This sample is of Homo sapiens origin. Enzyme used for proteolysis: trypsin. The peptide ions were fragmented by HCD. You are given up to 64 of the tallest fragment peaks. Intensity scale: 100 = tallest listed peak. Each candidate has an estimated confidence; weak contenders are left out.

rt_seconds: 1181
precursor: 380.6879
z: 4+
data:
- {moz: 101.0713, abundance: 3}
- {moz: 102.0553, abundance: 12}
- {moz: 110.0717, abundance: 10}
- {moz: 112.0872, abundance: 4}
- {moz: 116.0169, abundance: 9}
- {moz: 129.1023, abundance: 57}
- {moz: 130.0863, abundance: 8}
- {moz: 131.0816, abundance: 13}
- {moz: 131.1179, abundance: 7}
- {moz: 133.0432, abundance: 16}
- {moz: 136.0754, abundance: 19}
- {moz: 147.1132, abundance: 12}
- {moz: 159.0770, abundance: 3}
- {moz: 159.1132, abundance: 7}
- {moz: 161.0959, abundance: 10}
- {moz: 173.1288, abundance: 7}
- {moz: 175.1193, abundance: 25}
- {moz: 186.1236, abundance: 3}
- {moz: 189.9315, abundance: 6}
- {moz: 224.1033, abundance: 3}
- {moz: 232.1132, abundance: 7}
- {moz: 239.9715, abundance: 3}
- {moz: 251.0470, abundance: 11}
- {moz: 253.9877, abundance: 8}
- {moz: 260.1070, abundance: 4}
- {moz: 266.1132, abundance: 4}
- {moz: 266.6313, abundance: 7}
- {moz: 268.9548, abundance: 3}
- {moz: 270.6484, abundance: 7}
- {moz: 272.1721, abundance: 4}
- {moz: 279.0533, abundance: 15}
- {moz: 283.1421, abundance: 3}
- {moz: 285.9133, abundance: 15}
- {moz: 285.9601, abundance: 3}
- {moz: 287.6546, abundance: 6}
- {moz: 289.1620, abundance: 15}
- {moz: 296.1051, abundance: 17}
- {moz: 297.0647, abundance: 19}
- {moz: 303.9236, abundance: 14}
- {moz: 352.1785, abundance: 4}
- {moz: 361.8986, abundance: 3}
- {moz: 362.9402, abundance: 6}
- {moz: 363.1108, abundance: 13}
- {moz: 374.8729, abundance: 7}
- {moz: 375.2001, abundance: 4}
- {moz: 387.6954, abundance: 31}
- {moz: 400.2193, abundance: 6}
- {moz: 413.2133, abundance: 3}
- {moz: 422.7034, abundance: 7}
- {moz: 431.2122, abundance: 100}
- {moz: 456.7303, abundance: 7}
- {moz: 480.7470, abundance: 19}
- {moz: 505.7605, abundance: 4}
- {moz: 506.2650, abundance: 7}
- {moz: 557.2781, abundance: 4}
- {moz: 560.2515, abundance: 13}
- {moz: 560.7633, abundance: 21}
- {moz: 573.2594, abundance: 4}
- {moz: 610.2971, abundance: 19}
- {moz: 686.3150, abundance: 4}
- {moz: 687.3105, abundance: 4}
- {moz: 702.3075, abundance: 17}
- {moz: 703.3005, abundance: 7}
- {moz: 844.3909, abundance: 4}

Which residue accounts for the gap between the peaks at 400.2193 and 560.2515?
The interval measures 160.0322 and matches cysteine (C) with carbamidomethylation, residue mass 160.0306.

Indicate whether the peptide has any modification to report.
Modified: yes (carbamidomethylation on C5).

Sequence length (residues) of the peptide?
Length: 13 residues.

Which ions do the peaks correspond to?
y1 175.1193
y2 289.1620
y4 2+ 287.6546
y5 2+ 352.1785
y6 2+ 387.6954
y7 2+ 431.2122
y8 2+ 480.7470
y9 2+ 560.7633
y10 2+ 610.2971
b4 400.2193
b5 560.2515
y4-NH3 557.2781
y7-NH3 844.3909
y7-NH3 2+ 422.7034
b3-H2O 283.1421
imm E 102.0553
imm R-NH3 112.0872
imm C(cam) 133.0432

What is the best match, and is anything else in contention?
DGKVC[+57.0215]VSAERENR
Chance of being right: 99%

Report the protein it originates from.
Outer dense fiber protein 1 (ODF1, Q14990), residues 145 to 157.

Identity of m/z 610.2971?
m/z 610.2971 is y10 2+: the last 10 residues (VCVSAERENR), charge 2+.